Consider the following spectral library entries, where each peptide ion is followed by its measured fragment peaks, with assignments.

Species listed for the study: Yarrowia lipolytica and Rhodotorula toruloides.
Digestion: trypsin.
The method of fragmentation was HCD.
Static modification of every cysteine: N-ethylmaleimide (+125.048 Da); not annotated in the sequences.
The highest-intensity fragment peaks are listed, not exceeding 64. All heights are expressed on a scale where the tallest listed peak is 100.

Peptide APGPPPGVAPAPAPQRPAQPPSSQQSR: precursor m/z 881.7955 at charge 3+
pic 123.616 intensité 2.3, pic 123.627 intensité 1.3, pic 127.085 intensité 7.1 "int. PG-CO", pic 129.008 intensité 2.3, pic 129.019 intensité 1.5,
pic 137.569 intensité 1.2, pic 141.101 intensité 5.1 "a2", pic 155.080 intensité 8.8 "int. PG", pic 165.065 intensité 3.4, pic 169.095 intensité 3.0 "b2",
pic 175.118 intensité 1.1 "y1", pic 178.324 intensité 2.3, pic 208.106 intensité 3.8 "b3-H2O", pic 226.117 intensité 2.8 "b3", pic 252.133 intensité 4.2 "int. PGP",
pic 266.149 intensité 1.3 "int. PAP", pic 295.175 intensité 2.8 "a4", pic 323.170 intensité 6.1 "b4", pic 325.187 intensité 1.2 "int. PGVA", pic 349.186 intensité 2.0 "int. PGPP",
pic 351.201 intensité 1.2 "int. PPGV", pic 392.229 intensité 2.1 "a5", pic 420.221 intensité 3.7 "b5", pic 422.240 intensité 1.3 "int. PPGVA", pic 505.273 intensité 2.8,
pic 519.288 intensité 2.0 "int. PPPGVA", pic 574.295 intensité 1.2 "b7", pic 576.314 intensité 3.4, pic 602.330 intensité 1.4, pic 645.370 intensité 1.9 "a8",
pic 673.364 intensité 4.0 "b8", pic 731.398 intensité 1.7 "b16++", pic 742.054 intensité 4.4, pic 744.399 intensité 4.5 "b9", pic 774.407 intensité 56.7,
pic 774.546 intensité 1.3, pic 782.406 intensité 2.3 "y14++", pic 806.758 intensité 71.0 "y24+++", pic 825.764 intensité 38.2 "y25+++", pic 857.941 intensité 1.4 "y16-NH3++",
pic 858.115 intensité 31.7 "y26+++", pic 861.443 intensité 20.5, pic 866.446 intensité 8.0 "y16++", pic 869.409 intensité 1.2 "y8-NH3", pic 870.115 intensité 5.0,
pic 875.791 intensité 10.9 "prec-H2O+++", pic 879.470 intensité 2.8 "b19++", pic 886.436 intensité 3.3 "y8", pic 901.957 intensité 1.3 "y17++", pic 912.488 intensité 1.1 "b11",
pic 929.493 intensité 1.1, pic 941.981 intensité 1.6 "y18-NH3++", pic 950.490 intensité 55.0 "y18++", pic 977.008 intensité 1.3 "y19-H2O++", pic 986.009 intensité 40.9 "y19++",
pic 1035.541 intensité 7.6 "y20++", pic 1064.054 intensité 8.3 "y21++", pic 1104.061 intensité 1.4 "y22-NH3++", pic 1112.580 intensité 84.8 "y22++", pic 1152.101 intensité 3.0 "y23-H2O++",
pic 1161.107 intensité 100.0 "y23++", pic 1182.583 intensité 4.2 "y11", pic 1209.633 intensité 16.2 "y24++", pic 1238.142 intensité 43.2 "y25++"
Reliability: near certain

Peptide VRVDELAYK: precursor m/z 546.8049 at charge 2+
pic 129.101 intensité 26.6 "y1-H2O", pic 130.085 intensité 18.6 "y1-NH3", pic 136.074 intensité 43.6 "imm. Y", pic 140.070 intensité 2.6, pic 147.111 intensité 51.0 "y1",
pic 157.132 intensité 2.5, pic 159.090 intensité 4.8, pic 178.317 intensité 4.0, pic 184.107 intensité 2.7, pic 185.091 intensité 5.5,
pic 202.117 intensité 3.9, pic 212.102 intensité 5.0, pic 213.086 intensité 3.9, pic 230.112 intensité 5.6, pic 234.143 intensité 4.6,
pic 239.149 intensité 7.6 "b2-NH3", pic 256.174 intensité 2.9 "b2", pic 276.165 intensité 7.7, pic 292.164 intensité 5.2 "y2-H2O", pic 310.175 intensité 41.4 "y2",
pic 330.168 intensité 2.9, pic 333.191 intensité 15.0, pic 356.702 intensité 2.6 "b6++", pic 360.685 intensité 2.6 "y6-H2O++", pic 365.144 intensité 4.7,
pic 381.210 intensité 7.4 "y3", pic 383.155 intensité 7.7, pic 392.220 intensité 3.7 "b7++", pic 403.699 intensité 3.0, pic 453.239 intensité 2.7 "b4-NH3",
pic 453.727 intensité 5.4, pic 470.271 intensité 21.1 "b4", pic 482.225 intensité 5.2, pic 488.756 intensité 2.9 "y8-NH3++", pic 489.280 intensité 6.0,
pic 494.297 intensité 8.0 "y4", pic 508.287 intensité 3.1, pic 510.805 intensité 2.9, pic 519.771 intensité 3.5, pic 528.778 intensité 6.6,
pic 537.781 intensité 68.5, pic 538.794 intensité 3.2, pic 576.313 intensité 30.2, pic 599.314 intensité 21.9 "b5", pic 623.338 intensité 9.4 "y5",
pic 624.332 intensité 2.9, pic 675.384 intensité 12.6, pic 684.397 intensité 4.5, pic 712.398 intensité 25.4 "b6", pic 720.364 intensité 7.3,
pic 734.405 intensité 2.7, pic 742.374 intensité 5.8, pic 755.442 intensité 13.9 "a7", pic 756.433 intensité 2.6, pic 776.429 intensité 4.6,
pic 783.435 intensité 100.0 "b7", pic 783.603 intensité 2.6, pic 835.392 intensité 2.9, pic 837.433 intensité 8.3 "y7", pic 863.461 intensité 19.8,
pic 918.502 intensité 16.7 "a8", pic 946.499 intensité 56.7 "b8", pic 963.539 intensité 2.6, pic 964.510 intensité 10.7
Reliability: near certain

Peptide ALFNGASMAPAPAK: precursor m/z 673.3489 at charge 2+
pic 110.070 intensité 27.4, pic 111.429 intensité 7.8, pic 120.080 intensité 94.8 "imm. F", pic 129.102 intensité 9.7 "y1-H2O", pic 129.633 intensité 9.8,
pic 136.075 intensité 18.7, pic 137.263 intensité 9.0, pic 157.132 intensité 77.0 "a2", pic 173.128 intensité 54.8, pic 175.118 intensité 12.6,
pic 178.319 intensité 49.2, pic 185.128 intensité 42.9 "b2", pic 201.122 intensité 89.7 "y2-NH3", pic 217.136 intensité 66.2, pic 245.131 intensité 77.0,
pic 250.318 intensité 12.7, pic 262.118 intensité 28.0 "int. FN", pic 288.201 intensité 12.8, pic 315.202 intensité 67.1 "y3", pic 328.170 intensité 77.2,
pic 346.178 intensité 94.0, pic 388.845 intensité 14.0, pic 399.243 intensité 22.4, pic 401.223 intensité 15.7, pic 424.214 intensité 14.2,
pic 427.235 intensité 72.5, pic 429.232 intensité 59.9, pic 443.202 intensité 13.2, pic 445.247 intensité 34.5, pic 483.292 intensité 92.7 "y5",
pic 501.285 intensité 24.9, pic 542.261 intensité 17.1, pic 554.327 intensité 46.2 "y6", pic 558.331 intensité 13.8, pic 560.282 intensité 19.1,
pic 655.339 intensité 19.2, pic 685.371 intensité 35.0 "y7", pic 772.402 intensité 100.0 "y8", pic 843.439 intensité 43.4 "y9", pic 900.460 intensité 79.1 "y10",
pic 997.472 intensité 22.0 "y11-NH3", pic 1014.498 intensité 56.5 "y11", pic 1161.568 intensité 47.1 "y12"
Reliability: near certain

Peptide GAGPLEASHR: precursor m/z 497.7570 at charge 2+
pic 113.576 intensité 3.1, pic 119.655 intensité 4.2, pic 127.086 intensité 7.2 "int. GP-CO", pic 128.950 intensité 4.1, pic 129.066 intensité 6.7 "b2",
pic 129.101 intensité 3.8, pic 155.080 intensité 6.3 "int. GP", pic 156.540 intensité 4.0, pic 175.118 intensité 9.1 "y1", pic 178.317 intensité 14.9,
pic 183.148 intensité 7.6, pic 186.087 intensité 7.4 "b3", pic 283.142 intensité 6.1 "b4", pic 321.548 intensité 5.5, pic 341.181 intensité 5.1,
pic 396.220 intensité 7.1 "b5", pic 399.209 intensité 15.3 "y3", pic 405.216 intensité 78.6 "y7++", pic 433.728 intensité 100.0 "y8++", pic 454.076 intensité 5.9,
pic 458.869 intensité 7.3, pic 467.226 intensité 6.2, pic 469.246 intensité 5.9 "y9++", pic 470.247 intensité 53.5 "y4", pic 479.271 intensité 8.1,
pic 479.886 intensité 39.0, pic 480.242 intensité 31.4, pic 599.290 intensité 55.1 "y5", pic 712.376 intensité 27.0 "y6", pic 809.434 intensité 17.3 "y7",
pic 866.449 intensité 11.1 "y8"
Reliability: near certain